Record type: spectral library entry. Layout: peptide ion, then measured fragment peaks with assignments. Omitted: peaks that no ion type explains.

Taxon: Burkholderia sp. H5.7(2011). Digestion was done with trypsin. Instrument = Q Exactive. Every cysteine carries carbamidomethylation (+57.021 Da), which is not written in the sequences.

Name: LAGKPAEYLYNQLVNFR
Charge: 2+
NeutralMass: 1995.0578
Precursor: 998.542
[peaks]
157.134=23 <a2> | 175.119=16 <y1> | 185.129=24 <b2> | 242.149=20 <b3> | 257.161=69 <int. AGK> | 298.141=28 <int. PAE> | 322.188=7 <y2> | 352.234=8 <b4-H2O> | 370.243=30 <b4> | 436.229=31 <y3>
461.203=27 <int. PAEY> | 467.300=6 <b5> | 535.301=25 <y4> | 538.335=5 <b6> | 648.385=19 <y5> | 667.373=15 <b7> | 737.347=5 <int. PAEYLY> | 776.436=7 <y6> | 813.920=6 <y13^2> | 890.481=37 <y7>
943.518=6 <b9> | 1053.549=44 <y8> | 1166.618=22 <y9> | 1329.704=33 <y10> | 1330.705=60 <b12-H2O> | 1458.715=7 <y11> | 1609.796=8 <y13-NH3> | 1626.840=100 <y13>
Confidence in the match: confident, 99%

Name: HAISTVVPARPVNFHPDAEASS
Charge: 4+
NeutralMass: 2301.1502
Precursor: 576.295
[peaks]
175.072=15 <y2-H2O> | 181.108=29 <a2> | 193.082=27 <y2> | 209.103=100 <b2> | 268.165=14 <int. VPA> | 284.124=20 <int. PDA> | 304.177=24 <b3-H2O> | 322.187=23 <b3> | 413.166=21 <int. PDAE> | 484.201=20 <int. PDAEA>
492.256=15 <b5-H2O> | 510.268=14 <b5> | 591.322=26 <b6-H2O> | 609.333=32 <b6> | 613.659=17 <b17^3> | 637.334=13 <b18^3> | 637.673=17 <b18^3 iso1> | 680.353=37 <b19^3> | 680.687=50 <b19^3 iso1> | 704.032=11 <b20^3>
704.365=23 <b20^3 iso1> | 708.396=10 <b7> | 745.403=15 <b14^2> | 797.886=19 <y15^2> | 813.956=16 <b15^2> | 814.451=18 <b15^2 iso1>
Confidence in the match: confident, 99%

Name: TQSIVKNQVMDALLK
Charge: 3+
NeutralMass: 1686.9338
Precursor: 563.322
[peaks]
129.103=100 <y1-H2O> | 130.087=18 <y1-NH3> | 147.113=39 <y1> | 157.134=7 <int. AL-CO> | 173.129=32 <int. SI-CO> | 185.129=7 <int. AL> | 201.124=35 <int. SI> | 202.120=7 <a2> | 212.104=11 <b2-H2O> | 213.087=9 <b2-NH3>
228.171=24 <int. VK> | 230.114=68 <b2> | 260.197=28 <y2> | 299.136=8 <b3-H2O> | 300.192=6 <int. SIV> | 317.145=10 <b3> | 318.111=11 <int. MDA> | 373.281=7 <y3> | 444.319=19 <y4> | 559.349=17 <y5>
580.331=27 <y10^2> | 629.864=24 <y11^2> | 686.402=7 <y12^2> | 690.386=49 <y6> | 721.412=8 <y13-NH3^2> | 729.923=36 <y13^2> | 785.438=8 <y14-NH3^2> | 789.458=23 <y7> | 899.495=7 <b8> | 900.478=15 <y8-NH3>
917.516=13 <y8> | 1014.524=6 <y9-NH3> | 1031.557=44 <y9> | 1159.656=18 <y10> | 1258.724=7 <y11>
Confidence in the match: confident, 99%

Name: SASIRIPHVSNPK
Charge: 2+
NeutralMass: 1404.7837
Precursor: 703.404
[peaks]
129.103=42 <y1-H2O> | 131.082=5 <a2> | 147.113=15 <y1> | 159.077=5 <b2> | 173.129=10 <int. SI-CO> | 201.124=3 <int. SI> | 226.155=26 <y2-H2O> | 244.166=100 <y2> | 246.110=5 <b3> | 341.184=13 <y6^2>
358.208=15 <y3> | 428.214=11 <y4-NH3> | 431.749=35 <b8^2> | 445.240=38 <y4> | 481.283=16 <b9^2> | 515.294=18 <b5> | 524.800=16 <b10^2> | 535.265=6 <int. PHVSN> | 544.310=14 <y5> | 572.816=24 <b11-H2O^2>
581.821=40 <b11^2> | 628.381=27 <b6> | 630.351=11 <b12^2> | 694.397=32 <parent-H2O^2> | 694.892=33 <parent-NH3^2> | 778.420=26 <y7> | 862.491=33 <b8> | 891.497=9 <y8> | 933.565=27 <a9> | 961.560=37 <b9>
1030.578=15 <b10-H2O> | 1048.594=17 <b10> | 1134.643=20 <a11> | 1162.636=72 <b11>
Confidence in the match: confident, 99%

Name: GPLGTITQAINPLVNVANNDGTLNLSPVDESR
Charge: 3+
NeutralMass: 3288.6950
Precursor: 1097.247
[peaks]
228.135=6 <int. IN> | 262.151=21 <y2> | 310.214=4 <int. PLV> | 325.187=3 <b4> | 391.194=26 <y3> | 408.225=7 <b5-H2O> | 424.255=13 <int. NPLV> | 442.263=3 <int. TLNL> | 506.221=23 <y4> | 521.312=11 <b6-H2O>
523.323=6 <int. PLVNV> | 539.318=6 <b6> | 622.355=4 <b7-H2O> | 702.343=100 <y6> | 768.422=3 <b8> | 789.376=78 <y7> | 821.455=8 <b9-H2O> | 839.461=15 <b9> | 902.459=27 <y8> | 934.535=10 <b10-H2O>
935.513=8 <b10-NH3> | 952.548=19 <b10> | 999.480=6 <y9-NH3> | 1016.504=39 <y9> | 1048.573=10 <b11-H2O> | 1049.561=10 <b11-NH3> | 1066.592=40 <b11> | 1129.595=16 <y10> | 1287.667=19 <y12> | 1358.771=3 <b14-NH3>
1402.668=10 <y13> | 1630.761=3 <y15> | 1701.805=6 <y16>
Confidence in the match: confident, 99%

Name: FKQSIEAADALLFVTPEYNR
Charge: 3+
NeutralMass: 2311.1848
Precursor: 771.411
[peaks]
173.129=4 <int. SI-CO> | 175.119=13 <y1> | 185.128=3 <int. AL> | 199.181=7 <int. LL-CO> | 201.124=11 <int. SI> | 219.149=9 <int. FV-CO> | 227.102=4 <int. PE> | 227.176=4 <int. LL> | 233.165=8 <int. LF-CO> | 247.145=8 <int. FV>
258.109=4 <int. AAD> | 261.160=3 <int. LF> | 276.171=9 <b2> | 300.157=3 <int. DAL> | 339.665=15 <y5^2> | 348.195=4 <int. FVT> | 452.226=11 <y3> | 495.745=4 <b9^2> | 531.266=4 <b10^2> | 578.805=3 <b11-H2O^2>
581.265=4 <y4> | 586.328=4 <b5-H2O> | 587.806=4 <b11^2> | 604.340=4 <b5> | 661.299=4 <y5-NH3> | 678.322=100 <y5> | 733.376=4 <b6> | 762.357=4 <y6-NH3> | 779.370=83 <y6> | 875.448=3 <b8>
878.440=69 <y7> | 990.493=10 <b9> | 1007.492=3 <y8-H2O> | 1008.489=3 <y8-NH3> | 1025.508=71 <y8> | 1043.527=4 <b10-H2O> | 1061.542=24 <b10> | 1138.597=20 <y9> | 1174.608=30 <b11> | 1287.694=14 <b12>
Confidence in the match: probable, 90%